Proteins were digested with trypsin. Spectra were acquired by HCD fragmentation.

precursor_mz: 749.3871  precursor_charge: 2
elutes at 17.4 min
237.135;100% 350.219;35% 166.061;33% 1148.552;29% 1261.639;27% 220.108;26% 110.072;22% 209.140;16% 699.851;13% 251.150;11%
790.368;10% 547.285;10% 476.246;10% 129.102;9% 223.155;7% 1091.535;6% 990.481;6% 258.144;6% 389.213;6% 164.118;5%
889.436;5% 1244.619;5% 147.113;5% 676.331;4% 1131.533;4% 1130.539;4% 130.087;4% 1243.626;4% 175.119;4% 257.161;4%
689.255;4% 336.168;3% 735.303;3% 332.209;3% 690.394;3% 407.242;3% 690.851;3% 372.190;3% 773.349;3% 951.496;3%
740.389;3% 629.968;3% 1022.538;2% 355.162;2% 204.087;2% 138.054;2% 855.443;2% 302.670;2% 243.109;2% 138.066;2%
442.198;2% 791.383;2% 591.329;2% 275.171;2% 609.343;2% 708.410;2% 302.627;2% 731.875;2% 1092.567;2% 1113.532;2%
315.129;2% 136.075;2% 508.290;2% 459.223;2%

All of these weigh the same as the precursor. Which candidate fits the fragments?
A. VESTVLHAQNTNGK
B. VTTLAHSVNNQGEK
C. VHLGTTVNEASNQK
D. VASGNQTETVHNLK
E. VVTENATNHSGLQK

C, which is VHLGTTVNEASNQK.

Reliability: confident
Assigned peaks: 110.07 Imm-H; 129.10 y1-H2O; 130.09 y1-NH3; 147.11 y1; 209.14 a2; 223.16 internal HL-CO; 237.14 b2; 243.11 internal NQ; 251.15 internal HL; 257.16 y2-H2O; 258.14 y2-NH3; 275.17 y2; 315.13 internal NEA; 332.21 b3-H2O; 350.22 b3; 372.19 y3-NH3; 389.21 y3; 407.24 b4; 459.22 y4-NH3; 476.25 y4; 508.29 b5; 547.29 y5; 591.33 b6-H2O; 609.34 b6; 676.33 y6; 690.39 b7-H2O; 690.85 y13-H2O++; 699.85 y13++; 708.41 b7; 740.39 p-H2O++; 773.35 y7-NH3; 790.37 y7; 889.44 y8; 951.50 b9; 990.48 y9; 1022.54 b10; 1091.54 y10; 1130.54 y11-H2O; 1131.53 y11-NH3; 1148.55 y11; 1243.63 y12-H2O; 1244.62 y12-NH3; 1261.64 y12